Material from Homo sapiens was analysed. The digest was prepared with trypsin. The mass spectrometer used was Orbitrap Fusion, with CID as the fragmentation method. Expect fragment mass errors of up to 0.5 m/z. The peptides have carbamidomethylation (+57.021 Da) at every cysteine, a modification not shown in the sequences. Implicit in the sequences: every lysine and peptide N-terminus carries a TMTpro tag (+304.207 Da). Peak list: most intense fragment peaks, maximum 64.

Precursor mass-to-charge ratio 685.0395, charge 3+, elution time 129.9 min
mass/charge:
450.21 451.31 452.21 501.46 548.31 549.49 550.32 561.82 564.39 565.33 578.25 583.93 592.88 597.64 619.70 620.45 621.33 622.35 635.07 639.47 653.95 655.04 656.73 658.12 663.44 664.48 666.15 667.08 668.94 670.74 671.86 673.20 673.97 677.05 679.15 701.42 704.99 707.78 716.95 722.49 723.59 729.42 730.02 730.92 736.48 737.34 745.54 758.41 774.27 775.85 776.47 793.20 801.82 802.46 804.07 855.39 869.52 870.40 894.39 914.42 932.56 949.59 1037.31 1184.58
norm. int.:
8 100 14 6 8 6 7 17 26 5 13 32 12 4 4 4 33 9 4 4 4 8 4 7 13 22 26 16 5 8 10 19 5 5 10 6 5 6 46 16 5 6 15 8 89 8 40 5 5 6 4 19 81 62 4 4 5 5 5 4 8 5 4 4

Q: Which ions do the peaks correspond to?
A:
451.31  y1 +K
564.39  y2 +L
621.33  y3 +G
722.49  y4 +T
869.52  y5 +F
639.47  y9²⁺
578.25  b3 +SDA
776.47  b5 +PT
1184.58  b9
592.88  b9²⁺
666.15  b10²⁺ +F
716.95  b11²⁺ +T
745.54  b12²⁺ +G
801.82  b13²⁺ +L
758.41  b5-H2O
583.93  b9-H2O²⁺
736.48  b12-H2O²⁺
550.32  a3
679.15  parent-H2O³⁺
452.21  y1+i
565.33  y2+i
622.35  y3+i
723.59  y4+i

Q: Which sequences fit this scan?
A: SDAPTSSSFFTGLK (confidence 0.99)